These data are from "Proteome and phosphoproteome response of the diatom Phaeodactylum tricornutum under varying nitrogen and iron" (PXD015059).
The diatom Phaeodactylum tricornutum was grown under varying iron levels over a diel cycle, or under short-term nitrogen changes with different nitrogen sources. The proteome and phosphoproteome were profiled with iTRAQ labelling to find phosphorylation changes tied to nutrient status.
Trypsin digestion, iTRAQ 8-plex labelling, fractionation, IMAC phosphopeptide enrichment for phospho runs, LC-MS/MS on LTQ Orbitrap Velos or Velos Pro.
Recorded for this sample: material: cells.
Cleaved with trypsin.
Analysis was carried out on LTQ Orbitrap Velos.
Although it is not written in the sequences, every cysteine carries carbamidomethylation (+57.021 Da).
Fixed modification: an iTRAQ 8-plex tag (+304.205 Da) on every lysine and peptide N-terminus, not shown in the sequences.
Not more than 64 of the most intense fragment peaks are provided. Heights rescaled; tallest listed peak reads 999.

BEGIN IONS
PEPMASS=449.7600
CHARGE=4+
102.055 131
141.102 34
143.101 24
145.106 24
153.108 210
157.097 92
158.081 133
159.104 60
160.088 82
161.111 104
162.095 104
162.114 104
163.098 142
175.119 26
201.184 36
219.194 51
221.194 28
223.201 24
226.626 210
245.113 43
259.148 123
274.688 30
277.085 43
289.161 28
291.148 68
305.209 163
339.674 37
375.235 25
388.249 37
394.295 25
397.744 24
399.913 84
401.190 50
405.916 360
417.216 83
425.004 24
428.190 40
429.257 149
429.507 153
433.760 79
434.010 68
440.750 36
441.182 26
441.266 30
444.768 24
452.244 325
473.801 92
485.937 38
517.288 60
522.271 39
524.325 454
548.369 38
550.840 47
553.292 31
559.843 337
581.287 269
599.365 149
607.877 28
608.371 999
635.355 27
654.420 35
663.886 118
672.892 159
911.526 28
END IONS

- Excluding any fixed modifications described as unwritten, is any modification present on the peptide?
  Yes. To report: oxidation on M1.

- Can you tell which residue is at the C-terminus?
  Lysine, symbol K.

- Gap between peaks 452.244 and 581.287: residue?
  A difference of 129.043 is observed; it matches glutamate (E), residue mass 129.043.

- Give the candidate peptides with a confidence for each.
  {"M(ox)EPATLREPK": "99%"}

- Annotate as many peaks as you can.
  {"102.055": "immonium E", "274.688": "y2++", "305.209": "cleaved tag", "405.916": "y8+++", "433.760": "p-CH4SO++++", "434.010": "p-CH4SO++++ iso1", "452.244": "b1+", "473.801": "y5++", "517.288": "b2-CH4SO+", "524.325": "y6++", "548.369": "y2+", "550.840": "y7-H2O++", "553.292": "a2+", "559.843": "y7++", "581.287": "b2+", "599.365": "y8-H2O++", "608.371": "y8++", "663.886": "y9-H2O++", "672.892": "y9++"}

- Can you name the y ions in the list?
  y2, y5, y6, y7, y8 and y9.

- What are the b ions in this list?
  b1 and b2.

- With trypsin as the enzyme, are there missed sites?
  Missed after R7; count 1.